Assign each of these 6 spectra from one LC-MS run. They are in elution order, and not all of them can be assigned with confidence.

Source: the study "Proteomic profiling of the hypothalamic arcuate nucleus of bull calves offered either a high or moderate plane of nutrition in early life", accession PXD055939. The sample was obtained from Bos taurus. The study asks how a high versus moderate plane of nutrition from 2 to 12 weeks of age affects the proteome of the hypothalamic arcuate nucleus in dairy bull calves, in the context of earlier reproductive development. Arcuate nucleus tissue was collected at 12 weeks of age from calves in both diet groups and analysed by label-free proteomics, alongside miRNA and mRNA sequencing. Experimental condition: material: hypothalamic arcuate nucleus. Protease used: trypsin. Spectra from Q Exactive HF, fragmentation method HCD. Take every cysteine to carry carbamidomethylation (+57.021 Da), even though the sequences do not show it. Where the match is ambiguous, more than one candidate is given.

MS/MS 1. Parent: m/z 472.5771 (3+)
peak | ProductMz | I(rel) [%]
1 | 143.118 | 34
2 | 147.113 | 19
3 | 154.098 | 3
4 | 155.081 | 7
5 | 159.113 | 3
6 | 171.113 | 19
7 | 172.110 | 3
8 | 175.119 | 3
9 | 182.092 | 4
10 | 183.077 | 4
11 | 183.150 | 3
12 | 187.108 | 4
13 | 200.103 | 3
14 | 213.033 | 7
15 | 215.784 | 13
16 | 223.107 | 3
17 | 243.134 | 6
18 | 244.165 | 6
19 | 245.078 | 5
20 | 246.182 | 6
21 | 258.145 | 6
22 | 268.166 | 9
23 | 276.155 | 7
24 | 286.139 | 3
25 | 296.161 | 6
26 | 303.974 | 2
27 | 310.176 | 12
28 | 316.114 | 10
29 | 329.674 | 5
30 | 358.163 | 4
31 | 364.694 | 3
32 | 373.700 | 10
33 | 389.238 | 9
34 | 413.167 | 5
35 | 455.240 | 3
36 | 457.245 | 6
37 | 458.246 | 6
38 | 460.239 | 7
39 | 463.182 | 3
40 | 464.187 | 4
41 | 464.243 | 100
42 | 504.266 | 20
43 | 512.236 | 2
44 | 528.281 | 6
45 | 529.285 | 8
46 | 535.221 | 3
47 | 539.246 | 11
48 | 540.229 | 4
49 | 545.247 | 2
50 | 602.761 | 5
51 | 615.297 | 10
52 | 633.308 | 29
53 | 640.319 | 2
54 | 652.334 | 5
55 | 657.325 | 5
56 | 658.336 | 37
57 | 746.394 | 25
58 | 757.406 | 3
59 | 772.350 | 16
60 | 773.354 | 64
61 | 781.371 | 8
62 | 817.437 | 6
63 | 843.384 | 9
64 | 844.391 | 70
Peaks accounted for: no assignments
Interpretation: no confident match

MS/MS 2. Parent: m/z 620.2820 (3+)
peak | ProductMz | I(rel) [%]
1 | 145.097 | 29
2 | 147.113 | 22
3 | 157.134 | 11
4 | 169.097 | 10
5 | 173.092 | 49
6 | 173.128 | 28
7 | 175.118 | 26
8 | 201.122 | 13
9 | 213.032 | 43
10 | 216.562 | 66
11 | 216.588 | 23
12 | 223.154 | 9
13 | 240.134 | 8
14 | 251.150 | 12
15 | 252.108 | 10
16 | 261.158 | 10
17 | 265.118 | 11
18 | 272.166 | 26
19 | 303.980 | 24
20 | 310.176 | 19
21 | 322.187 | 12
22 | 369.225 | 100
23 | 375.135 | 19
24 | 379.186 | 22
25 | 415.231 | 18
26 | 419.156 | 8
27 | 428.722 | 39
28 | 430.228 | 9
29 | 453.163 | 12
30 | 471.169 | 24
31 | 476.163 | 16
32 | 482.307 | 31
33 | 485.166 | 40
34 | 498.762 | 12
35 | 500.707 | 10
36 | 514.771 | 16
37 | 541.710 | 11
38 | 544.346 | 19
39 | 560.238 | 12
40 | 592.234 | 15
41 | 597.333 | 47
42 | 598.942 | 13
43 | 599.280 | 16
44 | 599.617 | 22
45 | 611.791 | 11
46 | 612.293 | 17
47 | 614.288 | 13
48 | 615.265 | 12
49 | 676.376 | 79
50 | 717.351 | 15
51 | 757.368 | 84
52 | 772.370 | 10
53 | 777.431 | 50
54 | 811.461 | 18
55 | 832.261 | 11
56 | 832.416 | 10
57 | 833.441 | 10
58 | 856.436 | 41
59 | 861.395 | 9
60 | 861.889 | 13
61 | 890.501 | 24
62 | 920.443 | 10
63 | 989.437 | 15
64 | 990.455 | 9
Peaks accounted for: 175.118: y_1 | 252.108: b_2 | 476.163: b_8-H2O++ | 485.166: b_8++ | 541.710: b_9++ | 592.234: b_10++ | 614.288: precursor-H2O+++ | 676.376: y_6 | 777.431: y_7 | 832.261: b_7 | 861.395: y_15++ | 861.889: y_15++ isotope | 890.501: y_8
Interpretation: HNN[Deamidated]CM[Oxidation]ASHLTPAVYAR, probability 65%; or HN[Deamidated]NCM[Oxidation]ASHLTPAVYAR, probability 5%
The site of the modification is ambiguous.

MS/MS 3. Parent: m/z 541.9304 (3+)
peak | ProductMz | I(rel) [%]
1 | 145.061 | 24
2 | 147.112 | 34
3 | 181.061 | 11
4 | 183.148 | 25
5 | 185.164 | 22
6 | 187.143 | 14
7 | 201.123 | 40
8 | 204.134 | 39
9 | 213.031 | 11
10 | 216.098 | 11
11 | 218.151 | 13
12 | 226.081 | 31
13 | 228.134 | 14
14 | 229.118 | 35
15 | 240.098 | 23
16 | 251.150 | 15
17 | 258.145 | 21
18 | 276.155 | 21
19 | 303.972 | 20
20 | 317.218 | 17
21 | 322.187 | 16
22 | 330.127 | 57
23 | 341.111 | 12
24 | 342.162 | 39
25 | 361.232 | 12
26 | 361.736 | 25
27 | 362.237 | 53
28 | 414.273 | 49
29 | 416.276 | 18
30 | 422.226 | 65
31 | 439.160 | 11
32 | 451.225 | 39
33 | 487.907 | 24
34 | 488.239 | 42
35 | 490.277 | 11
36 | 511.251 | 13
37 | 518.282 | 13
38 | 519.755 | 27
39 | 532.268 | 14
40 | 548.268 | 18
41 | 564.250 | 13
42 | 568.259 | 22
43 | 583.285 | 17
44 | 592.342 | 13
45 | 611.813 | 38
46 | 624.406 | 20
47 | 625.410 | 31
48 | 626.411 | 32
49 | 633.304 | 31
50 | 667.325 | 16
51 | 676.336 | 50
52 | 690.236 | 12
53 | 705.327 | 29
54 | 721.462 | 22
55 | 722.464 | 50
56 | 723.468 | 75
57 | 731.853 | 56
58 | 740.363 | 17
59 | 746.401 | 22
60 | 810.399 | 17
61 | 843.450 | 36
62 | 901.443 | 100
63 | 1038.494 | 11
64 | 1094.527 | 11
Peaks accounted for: 145.061: b_2 | 147.112: y_1 | 258.145: y_2-H2O | 276.155: y_2 | 322.187: internal ALH | 451.225: y_7++ | 519.755: y_8++ | 568.259: y_4 | 611.813: y_10++ | 667.325: y_11-H2O++ | 676.336: y_11++ | 705.327: y_5 | 731.853: y_12-NH3++ | 740.363: y_12++ | 901.443: y_7 | 1038.494: y_8
Interpretation: GSQEALHPVHYEEK, probability 99%

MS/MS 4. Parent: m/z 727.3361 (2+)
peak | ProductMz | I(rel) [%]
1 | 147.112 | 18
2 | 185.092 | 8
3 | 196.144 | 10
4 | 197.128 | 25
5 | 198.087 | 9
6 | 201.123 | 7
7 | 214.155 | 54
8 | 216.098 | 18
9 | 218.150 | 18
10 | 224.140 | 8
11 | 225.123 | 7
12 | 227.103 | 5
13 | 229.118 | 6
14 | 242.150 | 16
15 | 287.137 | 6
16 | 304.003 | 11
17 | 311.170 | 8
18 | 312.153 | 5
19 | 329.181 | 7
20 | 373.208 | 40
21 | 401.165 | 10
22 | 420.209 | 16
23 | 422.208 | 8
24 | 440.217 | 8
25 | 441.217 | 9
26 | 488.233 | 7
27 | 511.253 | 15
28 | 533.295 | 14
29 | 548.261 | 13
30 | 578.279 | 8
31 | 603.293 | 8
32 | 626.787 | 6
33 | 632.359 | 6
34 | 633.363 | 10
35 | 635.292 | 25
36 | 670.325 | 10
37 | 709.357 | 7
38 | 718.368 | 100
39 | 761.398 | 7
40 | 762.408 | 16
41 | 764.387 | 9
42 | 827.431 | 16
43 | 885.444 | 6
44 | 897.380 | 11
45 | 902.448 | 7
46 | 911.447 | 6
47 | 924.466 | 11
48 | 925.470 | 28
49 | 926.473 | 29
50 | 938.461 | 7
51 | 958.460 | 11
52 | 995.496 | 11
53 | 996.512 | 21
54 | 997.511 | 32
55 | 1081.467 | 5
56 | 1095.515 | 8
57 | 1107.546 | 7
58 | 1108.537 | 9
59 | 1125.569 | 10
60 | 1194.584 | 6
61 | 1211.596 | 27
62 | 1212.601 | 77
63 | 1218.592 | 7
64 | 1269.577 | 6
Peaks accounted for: 147.112: y_1 | 185.092: b_2 | 373.208: y_3 | 488.233: y_4 | 603.293: y_10-CH4SO++ | 626.787: y_10-NH3++ | 635.292: y_10++ | 764.387: y_6 | 911.447: y_7 | 1081.467: b_9 | 1269.577: y_10
Interpretation: PSPNM[Oxidation]FYIDPEK, probability 65%; or PSP[Oxidation]NMFYIDPEK, probability 5%
The site of the modification is ambiguous.

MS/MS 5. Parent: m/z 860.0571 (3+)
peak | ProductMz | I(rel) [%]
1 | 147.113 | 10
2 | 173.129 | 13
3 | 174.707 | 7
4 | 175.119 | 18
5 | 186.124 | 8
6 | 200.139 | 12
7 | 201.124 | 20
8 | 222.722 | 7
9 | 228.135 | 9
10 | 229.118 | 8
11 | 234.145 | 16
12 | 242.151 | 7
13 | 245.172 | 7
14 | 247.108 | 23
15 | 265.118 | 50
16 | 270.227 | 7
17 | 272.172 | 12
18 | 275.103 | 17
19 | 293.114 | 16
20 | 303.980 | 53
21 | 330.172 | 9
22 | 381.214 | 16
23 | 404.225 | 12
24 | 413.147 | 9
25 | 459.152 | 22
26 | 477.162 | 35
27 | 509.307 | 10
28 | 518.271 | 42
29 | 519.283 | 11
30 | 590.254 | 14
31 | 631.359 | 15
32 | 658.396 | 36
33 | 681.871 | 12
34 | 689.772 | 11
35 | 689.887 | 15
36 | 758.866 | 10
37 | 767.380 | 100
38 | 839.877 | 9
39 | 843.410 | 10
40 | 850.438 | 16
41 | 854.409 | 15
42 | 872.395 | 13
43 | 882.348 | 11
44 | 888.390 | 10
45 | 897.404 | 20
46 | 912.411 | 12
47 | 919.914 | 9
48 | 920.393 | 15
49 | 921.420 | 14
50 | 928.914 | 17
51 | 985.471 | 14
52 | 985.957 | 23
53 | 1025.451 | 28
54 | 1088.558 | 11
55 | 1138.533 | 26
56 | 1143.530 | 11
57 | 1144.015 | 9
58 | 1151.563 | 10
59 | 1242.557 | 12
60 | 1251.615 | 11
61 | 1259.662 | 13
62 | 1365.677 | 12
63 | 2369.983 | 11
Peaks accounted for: 147.113: y_1 | 234.145: y_2 | 265.118: a_2 | 275.103: b_2-H2O | 293.114: b_2 | 381.214: y_3 | 477.162: b_4-H2O | 518.271: y_4 | 590.254: b_5-H2O | 631.359: y_5 | 919.914: y_15-H2O++ | 920.393: y_15-NH3++ | 928.914: y_15++ | 985.471: y_16++ | 1088.558: y_9 | 1251.615: y_10
Interpretation: EYSDLLNTQDM[Oxidation]YNDDLIHFSK selected as M+1, probability 95%

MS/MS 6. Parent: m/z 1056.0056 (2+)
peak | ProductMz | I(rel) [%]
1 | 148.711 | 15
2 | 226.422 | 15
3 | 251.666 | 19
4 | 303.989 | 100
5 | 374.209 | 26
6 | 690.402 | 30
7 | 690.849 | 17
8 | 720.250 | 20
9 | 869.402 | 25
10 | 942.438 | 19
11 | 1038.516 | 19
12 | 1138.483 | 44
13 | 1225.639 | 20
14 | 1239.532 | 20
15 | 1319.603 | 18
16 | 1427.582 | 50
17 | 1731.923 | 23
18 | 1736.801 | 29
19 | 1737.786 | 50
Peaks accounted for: 374.209: b_3 | 942.438: y_17++ | 1138.483: y_10 | 1239.532: y_11 | 1427.582: y_13 | 1736.801: y_16
Interpretation: LLM[Oxidation]PVLGMTPADDFCQGTK selected as M+1, probability 90%